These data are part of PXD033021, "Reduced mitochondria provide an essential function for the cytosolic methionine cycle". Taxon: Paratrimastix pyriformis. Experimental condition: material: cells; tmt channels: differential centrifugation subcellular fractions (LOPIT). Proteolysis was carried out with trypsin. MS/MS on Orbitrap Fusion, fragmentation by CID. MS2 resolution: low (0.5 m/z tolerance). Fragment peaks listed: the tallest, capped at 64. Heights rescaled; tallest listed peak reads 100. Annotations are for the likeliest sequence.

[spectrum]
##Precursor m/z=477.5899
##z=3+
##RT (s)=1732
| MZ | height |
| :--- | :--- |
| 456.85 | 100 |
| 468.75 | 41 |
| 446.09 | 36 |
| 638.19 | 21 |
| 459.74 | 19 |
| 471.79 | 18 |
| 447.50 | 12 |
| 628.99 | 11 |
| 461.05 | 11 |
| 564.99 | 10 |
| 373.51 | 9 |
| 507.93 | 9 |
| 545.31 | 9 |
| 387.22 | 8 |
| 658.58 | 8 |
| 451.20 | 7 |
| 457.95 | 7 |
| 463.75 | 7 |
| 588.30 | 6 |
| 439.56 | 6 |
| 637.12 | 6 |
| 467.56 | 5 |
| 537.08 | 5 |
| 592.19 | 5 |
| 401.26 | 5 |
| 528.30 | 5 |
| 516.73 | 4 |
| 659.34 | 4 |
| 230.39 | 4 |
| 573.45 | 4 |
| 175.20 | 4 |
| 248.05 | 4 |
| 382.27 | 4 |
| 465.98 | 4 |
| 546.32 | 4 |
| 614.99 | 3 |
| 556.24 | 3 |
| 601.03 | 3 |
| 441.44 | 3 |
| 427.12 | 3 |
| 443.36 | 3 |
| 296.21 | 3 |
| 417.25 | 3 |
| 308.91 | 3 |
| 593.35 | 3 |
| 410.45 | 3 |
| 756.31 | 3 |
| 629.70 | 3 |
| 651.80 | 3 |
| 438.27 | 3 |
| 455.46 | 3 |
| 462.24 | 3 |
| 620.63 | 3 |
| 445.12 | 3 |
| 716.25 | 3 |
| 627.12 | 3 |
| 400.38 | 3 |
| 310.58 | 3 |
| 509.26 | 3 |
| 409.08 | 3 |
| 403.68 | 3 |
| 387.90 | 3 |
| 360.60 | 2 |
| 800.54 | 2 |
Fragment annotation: y1 +R at 175.20 | y3 +NQ at 417.25 | y4 +Q at 545.31 | b6 2+ at 507.93 | b7 2+ +N at 564.99 | b8 2+ +Q at 628.99 | prec-H2O 3+ at 471.79 | y4 isotope at 546.32
First choice: [+229.1629]-EREEIQNQR
Confidence: almost certain, 98%
Other candidates: none in contention
Modifications: a TMT 6/10/11-plex tag on the N-terminus | Formula: C55[13C]4H100N19[15N]O21 | Precursor mass error: +0.2 ppm | Intensity explained: 13% | Bonds covered: 4 of 8 | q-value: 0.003 | Organism: Paratrimastix pyriformis | Neutral mass: 1429.748 Da